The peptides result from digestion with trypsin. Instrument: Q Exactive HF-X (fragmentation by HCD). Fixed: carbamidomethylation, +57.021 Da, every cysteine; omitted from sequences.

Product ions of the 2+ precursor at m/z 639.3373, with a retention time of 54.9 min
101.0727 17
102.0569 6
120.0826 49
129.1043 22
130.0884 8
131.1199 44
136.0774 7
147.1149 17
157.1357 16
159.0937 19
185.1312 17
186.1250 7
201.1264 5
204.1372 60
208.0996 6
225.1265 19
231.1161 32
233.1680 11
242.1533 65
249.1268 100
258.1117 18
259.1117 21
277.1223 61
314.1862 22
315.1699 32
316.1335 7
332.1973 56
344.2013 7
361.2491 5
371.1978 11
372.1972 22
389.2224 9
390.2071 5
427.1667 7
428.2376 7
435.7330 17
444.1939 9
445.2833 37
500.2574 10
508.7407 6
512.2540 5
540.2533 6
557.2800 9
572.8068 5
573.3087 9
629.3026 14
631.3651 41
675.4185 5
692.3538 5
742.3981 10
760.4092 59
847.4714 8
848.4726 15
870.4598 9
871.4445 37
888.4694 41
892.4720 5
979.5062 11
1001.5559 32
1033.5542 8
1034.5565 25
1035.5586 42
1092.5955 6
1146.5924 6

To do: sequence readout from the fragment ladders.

The precursor m/z of 639.3373 at charge 2+ translates to a neutral mass of 1276.660 Da.

y ladder, read from the C-terminal end, beginning with water plus a proton (19.018):
y1 147.1149: +128.0971 = K
y2 204.1372: +57.0223 = G
y3 332.1973: +128.0601 = Q
y4 445.2833: +113.0860 = L/I
y5 631.3651: +186.0818 = W
y6 760.4092: +129.0441 = E
y7 888.4694: +128.0602 = Q
y8 1001.5559: +113.0865 = L/I
Remaining mass between the last y ion and MH+: 276.11 = a gap consistent with E + F

We read the b series from the N-terminus, starting from a proton (1.007):
b2 277.1223: +276.1150 = a gap consistent with E + F
b3 390.2071: +113.0848 = L/I

Reading, N- to C-terminus: (276.1150 Da)LQEWLQGK (unresolved stretches are given as masses). L is written for L/I.

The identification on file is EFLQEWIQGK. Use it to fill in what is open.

276.1150 Da is EF, whose residues add up to 276.111.
The peptide's calculated mass is 1276.645 Da.

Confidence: 99%
Marked peaks:
101.0727 Imm-Q
102.0569 a1
120.0826 Imm-F
129.1043 y1-H2O
130.0884 y1-NH3
147.1149 y1
159.0937 Imm-W
186.1250 y2-H2O
204.1372 y2
242.1533 internal LQ
249.1268 a2
258.1117 internal QE
259.1117 b2-H2O
277.1223 b2
314.1862 y3-H2O
315.1699 y3-NH3
316.1335 internal EW
332.1973 y3
371.1978 internal LQE
372.1972 b3-H2O
389.2224 internal FLQ
390.2071 b3
428.2376 internal WIQ
435.7330 y7-H2O^2+
444.1939 internal QEW
445.2833 y4
500.2574 b4-H2O
557.2800 internal LQEW
629.3026 b5-H2O
631.3651 y5
742.3981 y6-H2O
760.4092 y6
870.4598 y7-H2O
871.4445 y7-NH3
888.4694 y7
1001.5559 y8